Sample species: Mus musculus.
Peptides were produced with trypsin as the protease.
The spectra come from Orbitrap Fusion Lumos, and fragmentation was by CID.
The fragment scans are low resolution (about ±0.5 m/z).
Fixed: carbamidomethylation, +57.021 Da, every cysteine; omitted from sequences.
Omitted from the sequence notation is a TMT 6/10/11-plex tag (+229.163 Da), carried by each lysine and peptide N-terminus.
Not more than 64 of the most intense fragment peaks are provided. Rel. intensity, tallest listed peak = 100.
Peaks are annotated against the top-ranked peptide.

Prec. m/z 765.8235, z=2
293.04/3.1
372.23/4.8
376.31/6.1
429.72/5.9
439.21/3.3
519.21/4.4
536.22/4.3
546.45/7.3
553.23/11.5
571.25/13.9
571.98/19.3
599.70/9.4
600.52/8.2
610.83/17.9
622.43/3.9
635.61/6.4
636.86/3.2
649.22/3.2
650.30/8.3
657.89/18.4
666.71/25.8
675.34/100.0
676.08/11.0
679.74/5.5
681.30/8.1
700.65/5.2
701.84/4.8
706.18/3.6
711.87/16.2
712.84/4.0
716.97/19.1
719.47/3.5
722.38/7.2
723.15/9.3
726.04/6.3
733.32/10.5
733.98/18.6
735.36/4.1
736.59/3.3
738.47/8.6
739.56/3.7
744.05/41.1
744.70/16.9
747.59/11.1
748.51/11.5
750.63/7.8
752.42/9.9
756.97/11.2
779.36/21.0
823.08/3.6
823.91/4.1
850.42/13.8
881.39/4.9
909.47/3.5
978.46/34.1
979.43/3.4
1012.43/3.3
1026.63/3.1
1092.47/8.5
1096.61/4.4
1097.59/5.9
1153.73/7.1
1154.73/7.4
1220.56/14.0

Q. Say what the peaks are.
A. 439.21 [y(3) +QEY], 553.23 [y(4) +N], 681.30 [y(5) +Q], 752.42 [y(6) +A], 881.39 [y(7) +E], 1012.43 [y(8) +M], 519.21 [b(2) +CE], 650.30 [b(3) +M], 779.36 [b(4) +E], 850.42 [b(5) +A], 978.46 [b(6) +Q], 1092.47 [b(7) +N], 1220.56 [b(8) +Q], 536.22 [y(4)-NH3], 735.36 [y(6)-NH3], 622.43 [a(3)], 756.97 [prec-H2O 2+], 979.43 [b(6) 13C]

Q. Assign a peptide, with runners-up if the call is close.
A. CEMEAQNQEY
Assignment confidence: 0.99
Alternatives: none

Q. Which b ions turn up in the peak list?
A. b2, b3, b4, b5, b6, b7 and b8.

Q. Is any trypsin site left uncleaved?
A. Count: 0.

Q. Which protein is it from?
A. Keratin, type I cytoskeletal 15 (Krt15, Q61414), residues 373 to 382.